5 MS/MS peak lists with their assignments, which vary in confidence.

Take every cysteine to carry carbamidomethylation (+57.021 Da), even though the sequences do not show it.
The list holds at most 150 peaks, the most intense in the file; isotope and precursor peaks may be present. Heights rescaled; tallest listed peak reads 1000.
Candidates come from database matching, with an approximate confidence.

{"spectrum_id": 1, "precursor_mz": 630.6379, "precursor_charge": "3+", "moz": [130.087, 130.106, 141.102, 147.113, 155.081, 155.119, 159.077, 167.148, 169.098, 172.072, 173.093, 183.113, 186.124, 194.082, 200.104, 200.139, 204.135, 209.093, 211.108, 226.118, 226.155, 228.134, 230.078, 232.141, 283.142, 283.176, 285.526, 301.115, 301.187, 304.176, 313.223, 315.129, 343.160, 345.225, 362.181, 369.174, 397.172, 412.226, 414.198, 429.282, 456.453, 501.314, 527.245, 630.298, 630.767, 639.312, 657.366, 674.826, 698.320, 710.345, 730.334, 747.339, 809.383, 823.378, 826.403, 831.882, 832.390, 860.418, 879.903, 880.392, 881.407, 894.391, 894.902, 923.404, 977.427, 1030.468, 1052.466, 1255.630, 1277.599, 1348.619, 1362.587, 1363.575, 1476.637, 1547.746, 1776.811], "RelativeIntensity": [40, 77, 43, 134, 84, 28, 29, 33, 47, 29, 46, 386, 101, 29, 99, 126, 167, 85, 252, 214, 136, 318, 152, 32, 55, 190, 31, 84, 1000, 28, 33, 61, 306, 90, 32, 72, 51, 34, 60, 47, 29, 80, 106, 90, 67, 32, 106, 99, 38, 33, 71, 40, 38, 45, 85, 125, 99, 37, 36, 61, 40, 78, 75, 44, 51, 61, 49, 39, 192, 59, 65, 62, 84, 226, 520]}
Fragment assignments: y1 +K = 147.11 | y2 +G = 204.14 | y3 +P = 301.19 | y4 +K = 429.28 | y6 +NN = 657.37 | y9 +EE[Cation:Na]D = 1052.47 | y11 +PK = 1277.60 | y11²⁺ = 639.31 | y12²⁺ +A = 674.83 | y14 +AQ = 1547.75 | y15²⁺ +D = 831.88 | y16 +N = 1776.81 | b2 +LN = 228.13 | b3 +D = 343.16 | b4 +A = 414.20 | b7 +QAP = 710.35 | y1-NH3 = 130.09 | y2-H2O = 186.12 | y3-H2O = 283.18 | y13-NH3²⁺ = 730.33 | y15-NH3²⁺ = 823.38 | y16-H2O²⁺ = 879.90 | y16-NH3²⁺ = 880.39 | b2-NH3 = 211.11 | b4-NH3 = 397.17 | a2 = 200.14 | AP-CO internal = 141.10 | PG internal = 155.08 | AP internal = 169.10 | AQ internal = 200.10 | PK internal = 226.16 | ND internal = 230.08 | NDA internal = 301.12 | DAQ internal = 315.13 | y15²⁺+i = 832.39
Putative peptide: LNDAQAPKEEDNNKPGK + a sodium ion in place of a proton (+21.982 Da) (site open)
ID confidence: probable

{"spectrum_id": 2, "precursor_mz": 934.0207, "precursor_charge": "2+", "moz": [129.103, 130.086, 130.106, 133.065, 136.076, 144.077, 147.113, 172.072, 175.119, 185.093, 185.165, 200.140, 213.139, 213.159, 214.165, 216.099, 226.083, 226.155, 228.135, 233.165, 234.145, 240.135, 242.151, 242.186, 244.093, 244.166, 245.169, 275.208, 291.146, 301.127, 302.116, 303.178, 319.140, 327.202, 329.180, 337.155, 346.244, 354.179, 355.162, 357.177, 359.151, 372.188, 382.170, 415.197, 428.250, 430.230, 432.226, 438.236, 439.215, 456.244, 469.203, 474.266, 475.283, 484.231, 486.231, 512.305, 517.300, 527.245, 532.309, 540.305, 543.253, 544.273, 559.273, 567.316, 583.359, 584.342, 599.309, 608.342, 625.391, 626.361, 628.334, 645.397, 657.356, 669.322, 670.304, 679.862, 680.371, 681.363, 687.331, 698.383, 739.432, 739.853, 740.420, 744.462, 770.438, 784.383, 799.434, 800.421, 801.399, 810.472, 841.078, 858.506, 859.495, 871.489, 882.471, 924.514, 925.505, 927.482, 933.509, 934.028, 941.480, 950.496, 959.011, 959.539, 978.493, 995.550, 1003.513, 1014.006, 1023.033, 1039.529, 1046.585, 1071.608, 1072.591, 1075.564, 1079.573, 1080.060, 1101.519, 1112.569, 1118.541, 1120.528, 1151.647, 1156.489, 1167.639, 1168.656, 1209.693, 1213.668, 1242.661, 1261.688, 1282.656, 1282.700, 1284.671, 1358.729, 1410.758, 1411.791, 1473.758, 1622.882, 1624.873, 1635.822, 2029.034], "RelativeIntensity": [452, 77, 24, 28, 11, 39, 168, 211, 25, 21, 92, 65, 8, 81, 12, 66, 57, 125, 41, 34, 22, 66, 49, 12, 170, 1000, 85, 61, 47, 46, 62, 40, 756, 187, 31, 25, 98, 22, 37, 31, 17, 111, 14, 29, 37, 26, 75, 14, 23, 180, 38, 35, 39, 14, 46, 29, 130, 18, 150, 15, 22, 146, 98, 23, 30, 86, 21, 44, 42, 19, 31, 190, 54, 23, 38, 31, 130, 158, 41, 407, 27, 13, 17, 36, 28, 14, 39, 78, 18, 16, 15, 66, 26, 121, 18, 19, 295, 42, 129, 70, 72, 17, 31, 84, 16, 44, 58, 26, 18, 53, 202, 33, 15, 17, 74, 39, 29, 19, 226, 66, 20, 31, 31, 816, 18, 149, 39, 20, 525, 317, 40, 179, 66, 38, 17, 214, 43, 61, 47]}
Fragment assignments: y1 +K = 147.11 | y2 +P = 244.17 | y4 +AD = 430.23 | y5 +N = 544.27 | y6 +I = 657.36 | y7 +L = 770.44 | y8 +T = 871.49 | y10 +SI = 1071.61 | y11 +P = 1168.66 | y12 +N = 1282.70 | b2 +VL = 213.16 | b3 +N = 327.20 | b4 +E = 456.24 | b5 +K = 584.34 | b6 +N = 698.38 | b8 +PS = 882.47 | b9 +I = 995.55 | b11 +TL = 1209.69 | b15 = 1622.88 | y1-H2O = 129.10 | y1-NH3 = 130.09 | y2-H2O = 226.16 | y5-NH3 = 527.25 | b4-H2O = 438.24 | b4-NH3 = 439.22 | b5-NH3 = 567.32 | b6-H2O = 680.37 | b6-NH3 = 681.36 | b10-NH3 = 1079.57 | a2 = 185.17 | a4 = 428.25 | p-H2O²⁺ = 924.51 | PS internal = 185.09 | LN-CO internal = 200.14 | NE-CO internal = 216.10 | NE-H2O internal = 226.08 | LN internal = 228.14 | NE internal = 244.09 | NEK-H2O internal = 354.18 | LNE internal = 357.18 | NEK internal = 372.19 | NEKN internal = 486.23 | PSITL internal = 512.31 | PSITLI internal = 625.39 | y1-H2O+i = 130.11 | b2+i = 214.17 | y2+i = 245.17
Putative peptide: VLNEKNPSITLINADPK via the M+1 peak
ID confidence: secure

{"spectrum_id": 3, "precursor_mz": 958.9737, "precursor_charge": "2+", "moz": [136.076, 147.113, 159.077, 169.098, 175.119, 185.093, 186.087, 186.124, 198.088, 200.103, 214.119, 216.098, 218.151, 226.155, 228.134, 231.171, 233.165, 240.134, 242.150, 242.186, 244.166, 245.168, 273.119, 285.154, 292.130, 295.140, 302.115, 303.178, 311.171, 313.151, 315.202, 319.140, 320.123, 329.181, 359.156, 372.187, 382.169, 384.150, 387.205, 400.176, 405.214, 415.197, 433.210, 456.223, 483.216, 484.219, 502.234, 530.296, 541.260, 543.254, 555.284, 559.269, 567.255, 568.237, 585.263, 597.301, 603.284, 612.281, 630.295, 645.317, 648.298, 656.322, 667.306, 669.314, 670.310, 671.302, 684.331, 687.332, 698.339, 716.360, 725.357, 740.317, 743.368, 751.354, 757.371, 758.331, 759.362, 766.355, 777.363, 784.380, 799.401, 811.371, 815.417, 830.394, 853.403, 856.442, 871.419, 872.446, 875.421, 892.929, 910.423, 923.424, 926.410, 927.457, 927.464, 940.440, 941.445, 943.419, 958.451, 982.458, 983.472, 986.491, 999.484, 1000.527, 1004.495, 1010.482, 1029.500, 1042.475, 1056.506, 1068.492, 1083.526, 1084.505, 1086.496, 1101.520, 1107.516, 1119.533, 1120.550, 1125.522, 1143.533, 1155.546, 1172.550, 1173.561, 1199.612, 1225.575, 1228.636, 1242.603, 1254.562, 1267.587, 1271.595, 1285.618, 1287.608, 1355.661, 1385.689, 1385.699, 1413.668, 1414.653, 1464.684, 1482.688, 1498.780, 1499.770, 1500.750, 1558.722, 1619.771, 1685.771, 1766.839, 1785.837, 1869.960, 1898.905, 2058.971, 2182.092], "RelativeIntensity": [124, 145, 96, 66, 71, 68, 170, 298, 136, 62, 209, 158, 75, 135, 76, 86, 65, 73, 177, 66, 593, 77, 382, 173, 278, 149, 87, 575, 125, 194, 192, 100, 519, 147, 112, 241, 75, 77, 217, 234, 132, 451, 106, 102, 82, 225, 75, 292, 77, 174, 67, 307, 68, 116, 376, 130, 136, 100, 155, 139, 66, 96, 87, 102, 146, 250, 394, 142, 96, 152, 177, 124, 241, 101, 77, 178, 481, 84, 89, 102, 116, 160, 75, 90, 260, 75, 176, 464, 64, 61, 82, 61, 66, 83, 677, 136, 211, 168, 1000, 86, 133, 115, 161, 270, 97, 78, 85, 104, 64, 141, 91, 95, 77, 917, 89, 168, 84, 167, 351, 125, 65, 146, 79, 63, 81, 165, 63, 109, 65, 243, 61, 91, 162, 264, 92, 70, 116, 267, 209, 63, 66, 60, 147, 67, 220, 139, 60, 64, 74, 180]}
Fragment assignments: none made
Putative peptide: unassigned

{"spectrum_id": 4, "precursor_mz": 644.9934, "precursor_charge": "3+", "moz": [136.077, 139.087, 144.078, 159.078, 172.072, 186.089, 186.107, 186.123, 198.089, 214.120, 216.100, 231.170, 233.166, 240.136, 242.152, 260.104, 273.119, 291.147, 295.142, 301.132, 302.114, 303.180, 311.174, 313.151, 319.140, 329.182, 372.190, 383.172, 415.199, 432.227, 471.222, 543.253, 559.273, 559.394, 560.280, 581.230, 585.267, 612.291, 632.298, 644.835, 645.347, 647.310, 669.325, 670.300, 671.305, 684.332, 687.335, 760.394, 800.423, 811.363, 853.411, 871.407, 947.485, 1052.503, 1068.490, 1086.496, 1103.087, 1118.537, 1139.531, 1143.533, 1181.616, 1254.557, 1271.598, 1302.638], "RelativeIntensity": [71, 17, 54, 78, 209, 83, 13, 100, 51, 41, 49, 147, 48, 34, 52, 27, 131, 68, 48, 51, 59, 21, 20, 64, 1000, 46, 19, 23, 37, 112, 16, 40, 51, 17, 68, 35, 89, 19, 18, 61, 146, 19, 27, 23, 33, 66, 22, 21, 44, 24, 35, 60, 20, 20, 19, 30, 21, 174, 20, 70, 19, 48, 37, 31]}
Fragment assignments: y2 +VL = 231.17 | b2 +NG = 172.07 | b3 +F = 319.14 | b4 +I = 432.23 | b5 +Q = 560.28 | b6 +S = 647.31 | b7 +L = 760.39 | b10 +KDD = 1118.54 | b12 +PS = 1302.64 | b3-H2O = 301.13 | b3-NH3 = 302.11 | b4-NH3 = 415.20 | b5-NH3 = 543.25 | a2 = 144.08 | a3 = 291.15 | SA internal = 159.08 | AN internal = 186.09 | NV-CO internal = 186.12 | QS-H2O internal = 198.09 | NV internal = 214.12 | QS internal = 216.10 | IQ internal = 242.15 | SAN internal = 273.12 | PSQ-H2O internal = 295.14 | IQS-H2O internal = 311.17 | PSQ internal = 313.15 | IQS internal = 329.18 | SANV internal = 372.19 | PSQSA internal = 471.22 | PSQSAN internal = 585.27
Putative peptide: NGFIQSLKDDPSQSANVL
ID confidence: secure

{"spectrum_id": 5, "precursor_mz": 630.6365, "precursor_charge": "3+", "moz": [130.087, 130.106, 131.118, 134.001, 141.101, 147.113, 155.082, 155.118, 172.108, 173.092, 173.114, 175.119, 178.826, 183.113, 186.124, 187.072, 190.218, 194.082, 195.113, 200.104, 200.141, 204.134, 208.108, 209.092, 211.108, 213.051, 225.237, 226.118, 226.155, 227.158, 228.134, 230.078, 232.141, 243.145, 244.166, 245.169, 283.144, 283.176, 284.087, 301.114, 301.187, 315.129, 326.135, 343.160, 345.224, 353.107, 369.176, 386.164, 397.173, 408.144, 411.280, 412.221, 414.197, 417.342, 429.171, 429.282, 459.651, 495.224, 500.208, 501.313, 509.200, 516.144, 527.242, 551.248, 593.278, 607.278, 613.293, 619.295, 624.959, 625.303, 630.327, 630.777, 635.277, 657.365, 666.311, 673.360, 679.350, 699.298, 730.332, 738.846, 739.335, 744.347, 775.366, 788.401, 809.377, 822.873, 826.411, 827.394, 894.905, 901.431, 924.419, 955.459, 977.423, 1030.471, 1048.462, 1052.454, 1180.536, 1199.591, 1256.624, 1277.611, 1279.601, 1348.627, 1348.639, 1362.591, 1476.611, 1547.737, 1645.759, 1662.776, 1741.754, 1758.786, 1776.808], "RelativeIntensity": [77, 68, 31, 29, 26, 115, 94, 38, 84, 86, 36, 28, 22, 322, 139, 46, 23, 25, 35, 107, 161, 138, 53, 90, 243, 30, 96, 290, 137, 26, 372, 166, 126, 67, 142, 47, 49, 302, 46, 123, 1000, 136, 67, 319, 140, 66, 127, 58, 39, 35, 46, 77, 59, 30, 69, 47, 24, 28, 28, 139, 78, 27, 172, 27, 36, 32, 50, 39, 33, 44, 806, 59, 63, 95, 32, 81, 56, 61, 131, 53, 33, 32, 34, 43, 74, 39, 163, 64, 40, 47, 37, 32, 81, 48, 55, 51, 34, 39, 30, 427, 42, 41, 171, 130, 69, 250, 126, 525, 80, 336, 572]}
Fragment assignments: y1 +K = 147.11 | y2 +G = 204.13 | y3 +P = 301.19 | y4 +K = 429.28 | y6 +NN = 657.37 | y8 +ED = 901.43 | y9 +E[Cation:Na] = 1052.45 | y10 +K = 1180.54 | y11 +P = 1277.61 | y12 +A = 1348.64 | y13²⁺ +Q = 738.85 | y14 +A = 1547.74 | y15 +D = 1662.78 | y16 +N = 1776.81 | b2 +LN = 228.13 | b3 +D = 343.16 | b4 +A = 414.20 | b6 +QA = 613.29 | y1-NH3 = 130.09 | y2-H2O = 186.12 | y3-H2O = 283.18 | y12-NH3²⁺ = 666.31 | y13-NH3²⁺ = 730.33 | y15-NH3 = 1645.76 | y15-H2O²⁺ = 822.87 | y16-H2O = 1758.79 | b2-NH3 = 211.11 | b3-NH3 = 326.14 | b4-NH3 = 397.17 | b10-NH3²⁺ = 551.25 | a2 = 200.14 | p-NH3³⁺ = 624.96 | PG internal = 155.08 | AQ-CO internal = 172.11 | DA internal = 187.07 | AQ internal = 200.10 | PK internal = 226.16 | ND internal = 230.08 | NK internal = 243.15 | NDA internal = 301.11 | DAQ internal = 315.13 | DAQA internal = 386.16 | NDAQ internal = 429.17 | PK internal+i = 227.16
Putative peptide: LNDAQAPKEEDNNKPGK with a sodium ion in place of a proton (+21.982 Da) (unlocalised)
ID confidence: probable

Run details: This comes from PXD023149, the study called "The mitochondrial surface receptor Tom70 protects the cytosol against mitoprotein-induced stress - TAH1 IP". This sample is of Saccharomyces cerevisiae origin. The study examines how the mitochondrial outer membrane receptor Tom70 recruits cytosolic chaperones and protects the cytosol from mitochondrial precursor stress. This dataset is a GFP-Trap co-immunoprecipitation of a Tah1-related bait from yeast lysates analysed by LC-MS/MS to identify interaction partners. Sample conditions: material: cell lysate; extract: GFP-Trap immunoprecipitate. For digestion, trypsin was used. Spectrometer: Q Exactive HF. These are deconvoluted peaks, so an ion of higher charge, the precursor included, can appear at its 1+ m/z.